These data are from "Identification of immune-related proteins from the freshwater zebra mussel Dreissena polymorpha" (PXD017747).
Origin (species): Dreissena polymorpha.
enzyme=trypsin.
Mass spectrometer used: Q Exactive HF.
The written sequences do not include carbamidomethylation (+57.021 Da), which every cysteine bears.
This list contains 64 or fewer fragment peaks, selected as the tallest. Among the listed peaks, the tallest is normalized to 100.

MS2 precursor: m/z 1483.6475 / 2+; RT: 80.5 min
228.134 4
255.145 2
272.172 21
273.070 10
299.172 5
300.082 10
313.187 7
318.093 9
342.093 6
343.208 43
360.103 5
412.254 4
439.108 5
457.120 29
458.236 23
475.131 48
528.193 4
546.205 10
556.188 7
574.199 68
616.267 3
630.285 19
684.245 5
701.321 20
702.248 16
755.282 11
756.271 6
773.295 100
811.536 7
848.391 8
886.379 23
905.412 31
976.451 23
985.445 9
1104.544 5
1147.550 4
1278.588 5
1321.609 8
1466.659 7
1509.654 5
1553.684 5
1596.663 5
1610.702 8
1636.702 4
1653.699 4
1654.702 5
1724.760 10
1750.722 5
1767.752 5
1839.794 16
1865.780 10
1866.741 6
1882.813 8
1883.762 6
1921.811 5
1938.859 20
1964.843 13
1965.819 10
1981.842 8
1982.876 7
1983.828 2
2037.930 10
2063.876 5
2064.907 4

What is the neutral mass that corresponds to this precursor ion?
2965.280 Da, which is the difference m/z − 1.00728 multiplied by 2.

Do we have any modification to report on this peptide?
Yes, namely acetylation on the N-terminus.

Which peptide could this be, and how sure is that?
1) [Acetyl]-DDSDFPPIVLDNGSGMCKAGFAGDDAPR - 98%

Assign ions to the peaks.
272.172 y2, 343.208 y3, 458.236 y4, 630.285 y6, 701.321 y7, 848.391 y8, 905.412 y9, 976.451 y10, 1104.544 y11, 1938.859 y19, 2037.930 y20, 273.070 b2, 360.103 b3, 475.131 b4, 255.145 y2-17, 1921.811 y19-17, 342.093 b3-18, 457.120 b4-18, 1553.684 b15-18, 300.082 DSD-18 internal, 318.093 DSD internal

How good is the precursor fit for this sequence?
That is an error of -1.8 ppm, since the calculated m/z is 1483.6502.

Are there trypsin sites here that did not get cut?
Yes; the enzyme missed 1, after K18.